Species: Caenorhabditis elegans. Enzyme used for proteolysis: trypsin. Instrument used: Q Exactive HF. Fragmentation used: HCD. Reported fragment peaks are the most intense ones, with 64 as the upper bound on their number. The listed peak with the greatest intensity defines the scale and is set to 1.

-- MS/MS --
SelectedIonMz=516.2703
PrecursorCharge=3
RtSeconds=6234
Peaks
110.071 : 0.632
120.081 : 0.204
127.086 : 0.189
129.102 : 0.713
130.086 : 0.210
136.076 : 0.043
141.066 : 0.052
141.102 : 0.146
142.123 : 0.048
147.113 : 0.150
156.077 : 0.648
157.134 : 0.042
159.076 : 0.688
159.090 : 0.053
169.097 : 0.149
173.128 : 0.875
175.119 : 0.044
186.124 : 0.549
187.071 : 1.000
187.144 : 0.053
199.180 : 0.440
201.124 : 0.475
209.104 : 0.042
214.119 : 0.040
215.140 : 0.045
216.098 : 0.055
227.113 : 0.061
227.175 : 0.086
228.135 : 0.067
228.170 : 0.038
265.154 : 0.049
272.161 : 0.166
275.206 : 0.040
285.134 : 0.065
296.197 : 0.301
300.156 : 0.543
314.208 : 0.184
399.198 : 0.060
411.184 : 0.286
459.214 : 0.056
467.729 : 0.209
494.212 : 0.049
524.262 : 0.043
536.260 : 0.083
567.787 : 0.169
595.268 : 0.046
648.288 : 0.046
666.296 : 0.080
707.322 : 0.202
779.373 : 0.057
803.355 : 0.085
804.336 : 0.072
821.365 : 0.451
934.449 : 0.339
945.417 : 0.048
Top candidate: DALLSIINGNHATAH
Assignment confidence: 0.99
Modified residues: none
Elemental formula: C66H107N21O22
Mass error: -0.6 ppm
Measured neutral mass: 1545.789 Da
Explained peaks: 156.077 = y1 | 227.113 = y2 | 399.198 = y4 | 536.260 = y5 | 707.322 = y7 | 821.365 = y8 | 411.184 = y8++ | 934.449 = y9 | 467.729 = y9++ | 567.787 = y11++ | 187.071 = b2 | 300.156 = b3 | 209.104 = y2-H2O | 803.355 = y8-H2O | 804.336 = y8-NH3 | 459.214 = y9-NH3++ | 159.076 = a2 | 272.161 = a3 | 173.128 = internal-LS-CO | 199.180 = internal-LL-CO | 201.124 = internal-LS | 227.175 = internal-LL | 228.135 = internal-IN | 296.197 = internal-LLS-H2O | 314.208 = internal-LLS | 110.071 = imm. H